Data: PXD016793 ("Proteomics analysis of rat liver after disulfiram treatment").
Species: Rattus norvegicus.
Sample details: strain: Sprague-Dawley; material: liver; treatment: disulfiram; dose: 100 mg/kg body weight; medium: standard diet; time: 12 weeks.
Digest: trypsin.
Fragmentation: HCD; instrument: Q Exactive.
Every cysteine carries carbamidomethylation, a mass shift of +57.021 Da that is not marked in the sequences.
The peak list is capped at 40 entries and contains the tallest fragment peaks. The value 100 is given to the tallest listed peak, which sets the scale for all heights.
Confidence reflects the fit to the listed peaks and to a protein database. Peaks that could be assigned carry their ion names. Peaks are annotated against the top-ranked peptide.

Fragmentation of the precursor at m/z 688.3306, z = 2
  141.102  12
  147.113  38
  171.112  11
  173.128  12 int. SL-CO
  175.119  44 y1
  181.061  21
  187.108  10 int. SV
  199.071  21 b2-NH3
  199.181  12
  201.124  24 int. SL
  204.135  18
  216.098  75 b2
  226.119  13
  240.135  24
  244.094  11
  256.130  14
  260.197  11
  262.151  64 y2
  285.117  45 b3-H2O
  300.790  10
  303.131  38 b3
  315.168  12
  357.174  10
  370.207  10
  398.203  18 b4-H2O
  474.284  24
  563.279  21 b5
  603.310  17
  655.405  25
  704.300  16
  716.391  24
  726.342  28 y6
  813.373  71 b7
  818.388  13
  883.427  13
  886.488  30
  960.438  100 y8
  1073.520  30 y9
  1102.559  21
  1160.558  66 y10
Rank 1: SQSLFSYSVN[Deamidated]SR, firm
Modifications: deamidation on N10; Formula: C59H90N16O22; Calculated mass: 1374.6416 Da; Bonds covered: 8 of 11; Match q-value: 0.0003; Precursor neutral mass: 1374.647 Da; Order not fixed by the main ion series: S1-Q2, S8-N10